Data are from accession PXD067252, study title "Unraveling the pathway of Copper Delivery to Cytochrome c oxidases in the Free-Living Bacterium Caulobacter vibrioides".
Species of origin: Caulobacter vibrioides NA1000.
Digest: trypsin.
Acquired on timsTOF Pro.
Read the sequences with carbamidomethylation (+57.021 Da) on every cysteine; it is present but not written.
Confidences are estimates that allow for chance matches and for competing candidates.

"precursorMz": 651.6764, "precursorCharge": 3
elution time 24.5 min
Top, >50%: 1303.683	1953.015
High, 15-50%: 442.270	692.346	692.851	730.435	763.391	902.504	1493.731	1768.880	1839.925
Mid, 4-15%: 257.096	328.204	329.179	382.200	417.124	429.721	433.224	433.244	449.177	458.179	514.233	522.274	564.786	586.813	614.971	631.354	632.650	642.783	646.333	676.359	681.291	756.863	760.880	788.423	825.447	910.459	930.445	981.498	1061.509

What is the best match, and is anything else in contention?
LAKEQPASFAFSKDSQAK
Confidence: 0.99
Close rivals: nothing close

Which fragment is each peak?
y4+	433.244
y6+	676.359
y7+	763.391
y7++	382.200
y8+	910.459
y9+	981.498
y10++	564.786
y13++	692.346
y16+	1768.880
y17+	1839.925
b4+	442.270
b8+	825.447
b10++	522.274
b14++	760.880
y3-NH3+	329.179
y14-H2O+	1493.731
b11-H2O++	586.813
y13++ isotope	692.851

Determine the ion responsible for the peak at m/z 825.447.
Assignment for m/z 825.447: b8+, i.e. the first 8 residues (LAKEQPAS), charge 1+.

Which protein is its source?
NADH-quinone oxidoreductase chain E (nuoE, A0A0H3C808), residues 6 to 23.

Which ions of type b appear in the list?
b4, b8, b10 and b14.

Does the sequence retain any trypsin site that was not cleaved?
Missed sites: 2, after K3 and K13.